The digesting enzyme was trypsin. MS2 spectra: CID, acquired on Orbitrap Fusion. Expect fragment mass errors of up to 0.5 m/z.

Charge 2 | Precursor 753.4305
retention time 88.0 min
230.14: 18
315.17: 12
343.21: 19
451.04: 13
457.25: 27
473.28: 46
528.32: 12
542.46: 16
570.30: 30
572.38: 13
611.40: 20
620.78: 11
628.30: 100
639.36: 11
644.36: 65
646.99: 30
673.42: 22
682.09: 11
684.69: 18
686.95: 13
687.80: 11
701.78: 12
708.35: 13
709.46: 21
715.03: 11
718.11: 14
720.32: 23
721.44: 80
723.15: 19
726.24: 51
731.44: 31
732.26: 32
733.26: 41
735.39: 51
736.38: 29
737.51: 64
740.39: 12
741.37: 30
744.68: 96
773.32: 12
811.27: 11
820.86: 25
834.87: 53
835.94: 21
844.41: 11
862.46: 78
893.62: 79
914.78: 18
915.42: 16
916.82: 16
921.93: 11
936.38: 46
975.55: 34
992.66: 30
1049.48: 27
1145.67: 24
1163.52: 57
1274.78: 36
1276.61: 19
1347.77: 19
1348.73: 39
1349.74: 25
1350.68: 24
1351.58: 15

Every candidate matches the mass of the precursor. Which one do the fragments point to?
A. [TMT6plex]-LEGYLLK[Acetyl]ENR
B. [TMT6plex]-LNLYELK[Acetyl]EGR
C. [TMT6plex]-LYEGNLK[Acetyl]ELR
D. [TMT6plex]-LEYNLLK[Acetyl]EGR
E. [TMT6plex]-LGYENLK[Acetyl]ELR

[TMT6plex]-LNLYELK[Acetyl]EGR, labeled B. Matched b and y fragment ions: 3 for A, 13 for B, 2 for C, 7 for D and 2 for E.

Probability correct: 0.99
Matched peaks: 315.17 is a1, 343.21 is b1, 457.25 is b2, 542.46 is a3, 570.30 is b3, 644.36 is y5, 733.26 is b4, 744.68 is parent-H2O^2, 773.32 is y6, 844.41 is b5-H2O, 862.46 is b5, 936.38 is y7, 975.55 is b6, 1049.48 is y8, 1145.67 is b7, 1163.52 is y9, 1274.78 is b8